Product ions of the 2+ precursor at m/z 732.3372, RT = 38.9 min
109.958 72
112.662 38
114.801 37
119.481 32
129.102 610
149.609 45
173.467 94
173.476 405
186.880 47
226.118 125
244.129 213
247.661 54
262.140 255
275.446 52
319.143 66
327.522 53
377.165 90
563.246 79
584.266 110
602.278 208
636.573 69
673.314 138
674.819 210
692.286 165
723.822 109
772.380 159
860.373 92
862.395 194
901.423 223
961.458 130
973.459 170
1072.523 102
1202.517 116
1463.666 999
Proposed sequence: DSGDKVAVEWDKD - confident, 99%
Chemical formula: C62H94N16O25
Precursor error: +1.5 ppm
Intensity explained: 63%
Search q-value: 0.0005
Organism: Homo sapiens
Matched peaks:
262.14	y2+ +KD
377.17	y3+ +D
563.25	y4+ +W
692.29	y5+ +E
862.40	y7+ +AV
961.46	y8+ +V
674.82	y12++
602.28	b6+
673.31	b7+ +A
772.38	b8+ +V
901.42	b9+ +E
1202.52	b11+ +WD
244.13	y2-H2O+
1072.52	y9-NH3+
584.27	b6-H2O+
723.82	p-NH3++
1463.67	p+

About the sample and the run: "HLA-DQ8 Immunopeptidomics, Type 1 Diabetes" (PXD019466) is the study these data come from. Sample origin: Homo sapiens. Recorded for this sample: material: B lymphoblastoid cells (EBV-transformed), HLA-DQ8 immunopurified peptides; extract: anti-HLA-DQ immunoaffinity, acid elution. Digestion protocol: none (no protease). Analysis was carried out on Orbitrap Fusion.